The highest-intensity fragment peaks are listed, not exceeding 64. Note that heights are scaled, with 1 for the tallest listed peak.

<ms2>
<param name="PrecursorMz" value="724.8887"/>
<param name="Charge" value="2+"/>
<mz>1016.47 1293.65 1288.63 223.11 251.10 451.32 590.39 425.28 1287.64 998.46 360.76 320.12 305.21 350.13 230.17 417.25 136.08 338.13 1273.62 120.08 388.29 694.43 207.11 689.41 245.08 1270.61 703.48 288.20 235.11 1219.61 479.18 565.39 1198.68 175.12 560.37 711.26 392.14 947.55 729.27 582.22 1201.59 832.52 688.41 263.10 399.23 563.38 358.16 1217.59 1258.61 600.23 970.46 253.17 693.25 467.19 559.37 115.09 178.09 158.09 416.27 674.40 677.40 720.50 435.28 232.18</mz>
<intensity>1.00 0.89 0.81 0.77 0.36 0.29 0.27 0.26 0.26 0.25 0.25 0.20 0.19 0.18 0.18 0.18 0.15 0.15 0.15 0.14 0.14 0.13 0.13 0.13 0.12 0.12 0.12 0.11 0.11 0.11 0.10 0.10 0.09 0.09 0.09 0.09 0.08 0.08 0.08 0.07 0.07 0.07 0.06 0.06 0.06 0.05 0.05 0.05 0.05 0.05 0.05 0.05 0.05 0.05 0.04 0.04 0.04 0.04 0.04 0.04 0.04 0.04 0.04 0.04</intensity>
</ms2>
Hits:
  SYSFDEIRK[+304.2071] [confident]
Modifications: a TMTpro tag on K9
Molecular formula: C59[13C]7H102N14[15N]2O20
Precursor error: -0.2 ppm
Intensity explained: 43%
Cleavages seen: 5 of 8
Source protein: Nicotinamide phosphoribosyltransferase (NAMPT, P43490)
Protein positions: 470-478
Observed mass: 1447.763 Da
Marked peaks: immonium F 120.08, immonium Y 136.08, a_2 223.11, b_2 251.10, whole tag 305.21, b_3-H2O 320.12, b_3 338.13, internal-SFD 350.13, internal-DEI 358.16, internal-FDE 392.14, internal-EIR 399.23, y_4-H2O^2 416.27, y_4^2 425.28, y_1 451.32, b_4-H2O 467.19, internal-SFDE 479.18, b_5-H2O 582.22, y_2-NH3 590.39, b_5 600.23, y_3-NH3 703.48, b_6-H2O 711.26, y_3 720.50, b_6 729.27, y_4-NH3 832.52, y_5-NH3 947.55, a_8 970.46, b_8 998.46, y_7 1198.68

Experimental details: The analysed material came from Homo sapiens. Secretome or cell samples prepared by SP3 with trypsin/LysC digestion, TMT or TMTpro labelling, and high-pH reversed-phase fractionation. Nano-LC C18 (50 cm) separation, data-dependent HCD on Q Exactive or Orbitrap Fusion Lumos. Digestion enzyme: trypsin.